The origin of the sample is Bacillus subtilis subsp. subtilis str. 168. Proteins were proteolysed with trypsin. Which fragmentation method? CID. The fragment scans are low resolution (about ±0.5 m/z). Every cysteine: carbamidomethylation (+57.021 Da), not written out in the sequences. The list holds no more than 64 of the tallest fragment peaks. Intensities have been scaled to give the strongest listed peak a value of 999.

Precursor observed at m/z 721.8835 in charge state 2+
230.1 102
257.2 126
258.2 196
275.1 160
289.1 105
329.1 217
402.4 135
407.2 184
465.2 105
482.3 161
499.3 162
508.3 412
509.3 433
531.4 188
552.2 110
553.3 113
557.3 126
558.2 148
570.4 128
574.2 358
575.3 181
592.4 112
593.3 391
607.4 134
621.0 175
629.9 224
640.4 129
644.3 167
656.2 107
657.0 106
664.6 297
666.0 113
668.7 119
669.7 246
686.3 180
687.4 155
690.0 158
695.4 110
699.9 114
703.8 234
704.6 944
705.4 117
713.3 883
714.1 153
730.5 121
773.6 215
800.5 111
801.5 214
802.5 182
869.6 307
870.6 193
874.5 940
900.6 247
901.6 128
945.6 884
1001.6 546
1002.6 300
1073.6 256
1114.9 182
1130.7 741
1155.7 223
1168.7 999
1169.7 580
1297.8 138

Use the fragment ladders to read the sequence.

The precursor's neutral mass is 1441.752 Da, given m/z 721.8835 and charge 2+.

We read the y series from the C-terminus, starting from water plus a proton (19.018):
y2 275.1: +256.1 = a mass that would fit K/Q + K/Q
y? 574.2: +299.1 = a gap that could be L/I + W
y? 730.5: +156.3 = R
y? 801.5: +71.0 = A
y? 900.6: +99.1 = V
y? 1001.6: +101.0 = T
y? 1114.9: +113.3 = L/I
Spacing between the final y ion and MH+: 327.9 = an unassigned stretch

b ladder, read from the N-terminal end, beginning with a proton (1.007):
b2 230.1: +229.1 = a gap that could be D + N, or K/Q + T
b3 329.1: +99.0 = V
b? 869.6: +540.5 = an unassigned stretch
b? 1168.7: +299.1 = a gap that could be L/I + W
Difference between MH+ less water and the last b ion: 256.0 = a mass that would fit K/Q + K/Q

The steps fix (229.1 Da)VLTVAR(299.1 Da)(256.1 Da), where a mass stands for residues that they leave open. Mass does not tell L from I, so L stands for either.

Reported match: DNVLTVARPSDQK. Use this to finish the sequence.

DN weighs 229.070, for the gap of 229.1.
PSD weighs 299.112, for the gap of 299.1.
QK weighs 256.154, for the gap of 256.1.
Calculated mass 1441.753 Da; observed 1441.752 Da.

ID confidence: very high, 99%
Peaks accounted for: 275.1 y2 | 574.2 y5 | 730.5 y6 | 801.5 y7 | 900.6 y8 | 1001.6 y9 | 1114.9 y10 | 558.2 y10^2 | 607.4 y11^2 | 664.6 y12^2 | 230.1 b2 | 329.1 b3 | 869.6 b8 | 1168.7 b11 | 257.2 y2-18 | 258.2 y2-17 | 557.3 y5-17 | 695.4 b7-18 | 713.3 precursor-18^2 | 575.3 y5 M+1 | 870.6 b8 M+1 | 901.6 y8 M+1 | 1002.6 y9 M+1 | 1169.7 b11 M+1